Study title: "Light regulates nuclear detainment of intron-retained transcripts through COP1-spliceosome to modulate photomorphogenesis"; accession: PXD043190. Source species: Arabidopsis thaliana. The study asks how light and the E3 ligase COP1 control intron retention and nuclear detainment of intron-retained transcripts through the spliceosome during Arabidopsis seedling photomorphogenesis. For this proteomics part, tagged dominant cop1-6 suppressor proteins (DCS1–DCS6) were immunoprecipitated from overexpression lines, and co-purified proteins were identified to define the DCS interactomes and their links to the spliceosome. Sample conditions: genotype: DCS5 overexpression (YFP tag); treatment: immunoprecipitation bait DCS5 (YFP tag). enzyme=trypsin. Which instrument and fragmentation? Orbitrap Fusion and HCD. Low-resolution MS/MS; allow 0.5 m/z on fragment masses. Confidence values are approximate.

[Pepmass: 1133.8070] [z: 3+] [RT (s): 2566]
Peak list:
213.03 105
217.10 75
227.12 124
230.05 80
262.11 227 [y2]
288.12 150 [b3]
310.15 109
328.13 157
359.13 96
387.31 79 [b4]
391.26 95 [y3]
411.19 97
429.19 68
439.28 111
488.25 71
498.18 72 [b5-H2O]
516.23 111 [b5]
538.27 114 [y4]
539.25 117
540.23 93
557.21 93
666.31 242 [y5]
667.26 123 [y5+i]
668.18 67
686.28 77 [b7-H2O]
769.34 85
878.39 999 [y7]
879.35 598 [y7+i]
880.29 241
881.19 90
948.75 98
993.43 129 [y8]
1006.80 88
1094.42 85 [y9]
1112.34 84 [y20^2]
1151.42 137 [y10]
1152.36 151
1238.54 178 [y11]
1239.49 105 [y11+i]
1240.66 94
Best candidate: ATDVESTEDTQPDPETTQSESGTDPDQFESR
Match confidence: 90%
Other candidates: none close
Modifications: none
Theoretical neutral mass: 3398.4030 Da
Explained intensity: 61%
Bonds covered: 13 of 30
Cleavage: one end was not made by the enzyme